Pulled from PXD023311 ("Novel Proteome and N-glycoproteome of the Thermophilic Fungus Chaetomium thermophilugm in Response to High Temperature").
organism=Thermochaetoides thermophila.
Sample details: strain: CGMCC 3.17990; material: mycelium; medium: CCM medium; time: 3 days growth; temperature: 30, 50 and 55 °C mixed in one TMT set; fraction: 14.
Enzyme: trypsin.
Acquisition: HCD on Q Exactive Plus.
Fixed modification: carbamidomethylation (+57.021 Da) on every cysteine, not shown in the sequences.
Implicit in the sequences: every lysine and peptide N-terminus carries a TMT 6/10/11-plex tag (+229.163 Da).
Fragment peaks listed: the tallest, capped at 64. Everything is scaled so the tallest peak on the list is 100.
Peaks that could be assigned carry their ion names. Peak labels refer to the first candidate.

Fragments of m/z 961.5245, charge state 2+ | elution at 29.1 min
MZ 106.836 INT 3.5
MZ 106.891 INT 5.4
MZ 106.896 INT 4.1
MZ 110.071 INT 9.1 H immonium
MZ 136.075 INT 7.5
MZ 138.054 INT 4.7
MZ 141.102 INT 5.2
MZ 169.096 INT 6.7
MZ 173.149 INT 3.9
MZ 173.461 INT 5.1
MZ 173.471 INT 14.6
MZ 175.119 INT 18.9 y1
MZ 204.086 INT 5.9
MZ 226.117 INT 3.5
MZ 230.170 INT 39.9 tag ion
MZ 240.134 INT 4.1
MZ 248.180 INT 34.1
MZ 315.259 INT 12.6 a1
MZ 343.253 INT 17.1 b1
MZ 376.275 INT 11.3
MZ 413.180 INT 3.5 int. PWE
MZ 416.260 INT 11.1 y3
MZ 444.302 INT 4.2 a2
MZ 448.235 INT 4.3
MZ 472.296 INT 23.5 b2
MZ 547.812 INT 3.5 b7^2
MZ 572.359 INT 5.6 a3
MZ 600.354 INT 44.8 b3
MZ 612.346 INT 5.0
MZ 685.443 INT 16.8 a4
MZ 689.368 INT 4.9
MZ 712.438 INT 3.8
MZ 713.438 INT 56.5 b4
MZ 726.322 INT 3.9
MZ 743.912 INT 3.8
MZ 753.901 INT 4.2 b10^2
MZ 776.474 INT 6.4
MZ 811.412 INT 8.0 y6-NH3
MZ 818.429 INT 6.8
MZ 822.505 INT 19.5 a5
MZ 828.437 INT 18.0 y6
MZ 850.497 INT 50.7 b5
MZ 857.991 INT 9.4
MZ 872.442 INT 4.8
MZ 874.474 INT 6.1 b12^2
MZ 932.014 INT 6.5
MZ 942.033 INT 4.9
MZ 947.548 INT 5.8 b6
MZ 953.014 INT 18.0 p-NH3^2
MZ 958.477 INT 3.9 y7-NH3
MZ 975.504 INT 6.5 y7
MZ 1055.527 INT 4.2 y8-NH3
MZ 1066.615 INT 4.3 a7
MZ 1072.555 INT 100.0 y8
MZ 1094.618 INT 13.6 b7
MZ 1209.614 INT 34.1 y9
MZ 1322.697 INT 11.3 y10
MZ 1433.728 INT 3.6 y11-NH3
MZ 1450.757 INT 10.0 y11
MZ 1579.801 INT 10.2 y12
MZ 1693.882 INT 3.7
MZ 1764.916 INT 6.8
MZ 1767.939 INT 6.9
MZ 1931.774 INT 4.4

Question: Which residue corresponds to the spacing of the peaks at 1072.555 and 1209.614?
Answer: A difference of 137.059 is observed; it matches histidine (H), residue mass 137.059.

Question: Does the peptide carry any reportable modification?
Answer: Nope.

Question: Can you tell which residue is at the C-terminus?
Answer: Arginine (R)

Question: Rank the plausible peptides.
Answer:
  IEQLHPFPWEQLR 99%

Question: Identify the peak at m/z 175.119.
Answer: m/z 175.119 represents y1, namely the last residue (R), charge 1+.

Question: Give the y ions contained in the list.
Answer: y1, y3, y6, y7, y8, y9, y10, y11 and y12.